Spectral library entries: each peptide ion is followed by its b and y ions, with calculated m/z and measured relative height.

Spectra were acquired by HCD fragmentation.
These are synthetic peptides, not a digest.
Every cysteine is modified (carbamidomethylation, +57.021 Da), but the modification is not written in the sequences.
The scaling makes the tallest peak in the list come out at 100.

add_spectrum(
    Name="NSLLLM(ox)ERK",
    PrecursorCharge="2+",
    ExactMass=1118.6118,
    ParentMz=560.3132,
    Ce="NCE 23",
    msms=[
    (147.113,10,"y1"),
    (202.082,50,"b2"),
    (303.214,39,"y2"),
    (315.166,100,"b3"),
    (346.692,3,"y5++"),
    (403.234,11,"y6++"),
    (428.250,41,"b4"),
    (432.257,13,"y3"),
    (459.776,79,"y7++"),
    (487.260,7,"b8++"),
    (503.292,58,"y8++"),
    (541.334,9,"b5"),
    (579.292,44,"y4"),
    (688.370,4,"b6"),
    (692.376,85,"y5"),
    (805.460,85,"y6"),
    (817.412,9,"b7"),
    (918.544,31,"y7"),
    (973.514,8,"b8")
]
)

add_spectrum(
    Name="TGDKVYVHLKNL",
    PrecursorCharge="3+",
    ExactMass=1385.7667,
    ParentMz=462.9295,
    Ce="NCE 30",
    msms=[
    (132.102,56,"y1"),
    (159.076,52,"b2"),
    (246.145,40,"y2"),
    (274.103,40,"b3"),
    (312.695,100,"y5++"),
    (332.669,4,"b6++"),
    (362.229,12,"y6++"),
    (374.240,60,"y3"),
    (382.203,16,"b7++"),
    (402.198,32,"b4"),
    (443.761,12,"y7++"),
    (450.732,84,"b8++"),
    (487.324,72,"y4"),
    (493.295,48,"y8++"),
    (501.267,64,"b5"),
    (507.274,28,"b9++"),
    (557.343,36,"y9++"),
    (571.322,76,"b10++"),
    (614.856,36,"y10++"),
    (624.383,76,"y5"),
    (628.343,56,"b11++"),
    (643.367,48,"y11++"),
    (664.330,88,"b6"),
    (723.451,20,"y6"),
    (763.398,72,"b7"),
    (886.515,20,"y7"),
    (900.457,20,"b8"),
    (985.583,12,"y8"),
    (1013.541,20,"b9")
]
)

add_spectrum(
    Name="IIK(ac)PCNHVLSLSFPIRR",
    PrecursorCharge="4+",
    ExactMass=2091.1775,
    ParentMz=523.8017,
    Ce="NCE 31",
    msms=[
    (175.119,6,"y1"),
    (227.175,15,"b2"),
    (271.182,3,"y4++"),
    (344.716,2,"y5++"),
    (397.281,6,"b3"),
    (442.266,2,"y11+++"),
    (488.290,3,"y8++"),
    (533.624,6,"y13+++"),
    (541.357,4,"y4"),
    (544.832,17,"y9++"),
    (565.975,100,"y14+++"),
    (594.367,10,"y10++"),
    (622.677,75,"y15+++"),
    (662.896,9,"y11++"),
    (719.917,15,"y12++"),
    (799.933,26,"y13++"),
    (848.459,56,"y14++")
]
)

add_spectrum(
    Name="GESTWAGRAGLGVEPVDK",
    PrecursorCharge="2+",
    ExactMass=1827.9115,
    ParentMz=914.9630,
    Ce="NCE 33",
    msms=[
    (147.113,18,"y1"),
    (187.071,7,"b2"),
    (262.140,63,"y2"),
    (274.103,2,"b3"),
    (361.208,8,"y3"),
    (458.261,100,"y4"),
    (572.281,2,"b12++"),
    (587.304,12,"y5"),
    (599.333,1,"y12++"),
    (634.852,2,"y13++"),
    (686.336,2,"b14++"),
    (727.891,6,"y14++"),
    (734.863,2,"b15++"),
    (743.393,7,"y7"),
    (778.415,5,"y15++"),
    (821.931,15,"y16++"),
    (845.390,7,"b8"),
    (913.499,3,"y9"),
    (916.427,5,"b9"),
    (973.449,3,"b10"),
    (984.536,5,"y10"),
    (1086.533,9,"b11"),
    (1143.554,11,"b12"),
    (1197.659,9,"y12"),
    (1242.623,22,"b13"),
    (1268.696,11,"y13"),
    (1371.665,80,"b14"),
    (1454.775,5,"y14"),
    (1567.786,8,"b16"),
    (1682.813,7,"b17")
]
)

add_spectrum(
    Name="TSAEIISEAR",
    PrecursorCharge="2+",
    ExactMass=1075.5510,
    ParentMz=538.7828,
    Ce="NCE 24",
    msms=[
    (175.119,3,"y1"),
    (189.087,27,"b2"),
    (246.156,5,"y2"),
    (260.124,8,"b3"),
    (344.703,3,"y6++"),
    (375.199,9,"y3"),
    (389.167,39,"b4"),
    (409.224,1,"y7++"),
    (444.743,6,"y8++"),
    (462.231,59,"y4"),
    (488.259,3,"y9++"),
    (502.251,28,"b5"),
    (575.315,100,"y5"),
    (615.335,9,"b6"),
    (688.399,56,"y6"),
    (702.367,1,"b7"),
    (817.441,37,"y7"),
    (888.479,49,"y8"),
    (975.511,5,"y9")
]
)

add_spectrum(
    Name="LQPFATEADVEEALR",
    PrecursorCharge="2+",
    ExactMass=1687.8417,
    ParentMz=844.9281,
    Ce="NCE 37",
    msms=[
    (175.119,32,"y1"),
    (242.150,48,"b2"),
    (288.203,5,"y2"),
    (359.240,28,"y3"),
    (488.283,27,"y4"),
    (617.325,21,"y5"),
    (716.394,85,"y6"),
    (724.357,5,"y13++"),
    (831.421,40,"y7"),
    (902.458,73,"y8"),
    (1031.500,50,"y9"),
    (1132.548,80,"y10"),
    (1203.585,100,"y11"),
    (1350.654,36,"y12"),
    (1447.706,100,"y13")
]
)

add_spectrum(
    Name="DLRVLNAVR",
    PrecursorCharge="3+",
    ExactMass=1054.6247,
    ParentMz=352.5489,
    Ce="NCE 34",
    msms=[
    (173.116,2,"y3++"),
    (175.119,67,"y1"),
    (193.113,9,"b3++"),
    (229.118,4,"b2"),
    (274.187,37,"y2"),
    (345.224,58,"y3"),
    (385.219,100,"b3"),
    (414.264,39,"y7++"),
    (441.264,1,"b8++"),
    (459.267,75,"y4"),
    (470.806,8,"y8++"),
    (484.288,47,"b4"),
    (572.352,7,"y5"),
    (597.372,14,"b5"),
    (671.420,2,"y6"),
    (711.415,6,"b6")
]
)

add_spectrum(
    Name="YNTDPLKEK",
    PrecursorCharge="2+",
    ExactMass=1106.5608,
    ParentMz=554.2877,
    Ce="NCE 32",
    msms=[
    (147.113,12,"y1"),
    (276.155,11,"y2"),
    (278.114,29,"b2"),
    (307.697,4,"y5++"),
    (379.161,4,"b3"),
    (404.250,15,"y3"),
    (472.756,11,"y8++"),
    (494.188,8,"b4"),
    (614.387,100,"y5"),
    (729.414,16,"y6"),
    (830.462,51,"y7"),
    (944.505,25,"y8"),
    (961.463,4,"b8")
]
)

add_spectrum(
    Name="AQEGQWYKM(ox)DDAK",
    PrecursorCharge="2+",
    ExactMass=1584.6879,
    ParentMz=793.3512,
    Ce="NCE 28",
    msms=[
    (147.113,28,"y1"),
    (200.103,67,"b2"),
    (218.150,100,"y2"),
    (329.146,17,"b3"),
    (333.177,30,"y3"),
    (386.167,10,"b4"),
    (448.204,11,"y4"),
    (514.226,12,"b5"),
    (536.742,4,"y8++"),
    (595.239,18,"y5"),
    (629.282,32,"y10++"),
    (684.780,19,"b11++"),
    (693.803,48,"y11++"),
    (700.305,17,"b6"),
    (720.298,5,"b12++"),
    (723.334,29,"y6"),
    (757.833,15,"y12++"),
    (863.368,10,"b7"),
    (886.398,35,"y7"),
    (991.463,5,"b8"),
    (1072.477,40,"y8"),
    (1138.499,3,"b9"),
    (1200.535,4,"y9"),
    (1253.526,12,"b10"),
    (1257.557,27,"y10"),
    (1368.552,54,"b11"),
    (1386.599,28,"y11"),
    (1439.590,11,"b12")
]
)

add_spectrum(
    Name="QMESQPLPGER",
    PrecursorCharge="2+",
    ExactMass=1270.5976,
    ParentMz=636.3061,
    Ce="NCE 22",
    msms=[
    (175.119,2,"y1"),
    (260.106,10,"b2"),
    (334.690,2,"y6++"),
    (361.183,2,"y3"),
    (389.149,9,"b3"),
    (458.236,50,"y4"),
    (476.181,6,"b4"),
    (571.320,2,"y5"),
    (572.277,2,"y10++"),
    (604.240,12,"b5"),
    (668.373,100,"y6"),
    (796.431,7,"y7"),
    (814.376,9,"b7"),
    (883.463,15,"y8"),
    (1012.506,22,"y9"),
    (1143.546,2,"y10")
]
)

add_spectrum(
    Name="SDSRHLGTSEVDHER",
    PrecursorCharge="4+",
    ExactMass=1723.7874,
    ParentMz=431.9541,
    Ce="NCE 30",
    msms=[
    (175.119,25,"y1"),
    (203.066,15,"b2"),
    (221.114,61,"y3++"),
    (278.627,28,"y4++"),
    (292.133,38,"b5++"),
    (304.162,43,"y2"),
    (328.162,26,"y5++"),
    (348.675,18,"b6++"),
    (377.186,29,"b7++"),
    (381.519,3,"y10+++"),
    (392.683,10,"y6++"),
    (427.206,14,"y11+++"),
    (427.709,72,"b8++"),
    (436.199,50,"y7++"),
    (441.220,93,"y3"),
    (446.199,28,"b4"),
    (471.225,17,"b9++"),
    (486.723,29,"y8++"),
    (508.250,38,"y13+++"),
    (515.233,81,"y9++"),
    (535.747,57,"b10++"),
    (546.592,28,"y14+++"),
    (556.247,100,"y4"),
    (571.775,7,"y10++"),
    (583.258,96,"b5"),
    (585.281,11,"b11++"),
    (642.794,17,"b12++"),
    (655.316,43,"y5"),
    (696.342,10,"b6"),
    (753.364,6,"b7"),
    (784.358,19,"y6"),
    (871.390,26,"y7"),
    (972.438,3,"y8"),
    (1029.460,7,"y9"),
    (1070.486,3,"b10")
]
)

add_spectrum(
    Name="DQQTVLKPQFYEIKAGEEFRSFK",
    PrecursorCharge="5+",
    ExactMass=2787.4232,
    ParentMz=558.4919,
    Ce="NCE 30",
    msms=[
    (147.113,18,"y1"),
    (244.093,65,"b2"),
    (294.181,3,"y2"),
    (342.695,32,"y5++"),
    (372.151,9,"b3"),
    (400.212,6,"y10+++"),
    (407.216,2,"y6++"),
    (437.907,26,"y11+++"),
    (473.199,5,"b4"),
    (500.248,9,"y8++"),
    (535.275,5,"y13+++"),
    (535.767,38,"y9++"),
    (537.314,3,"y4"),
    (584.298,7,"y14+++"),
    (599.814,26,"y10++"),
    (656.356,18,"y11++"),
    (659.335,100,"y16+++"),
    (702.034,35,"y17+++"),
    (702.357,31,"b18+++"),
    (720.878,9,"y12++"),
    (739.728,33,"y18+++"),
    (772.751,14,"y19+++"),
    (802.409,18,"y13++"),
    (803.413,3,"b20+++"),
    (806.434,6,"y20+++"),
    (875.944,16,"y14++"),
    (988.499,25,"y16++"),
    (999.489,5,"y8"),
    (1070.526,5,"y9")
]
)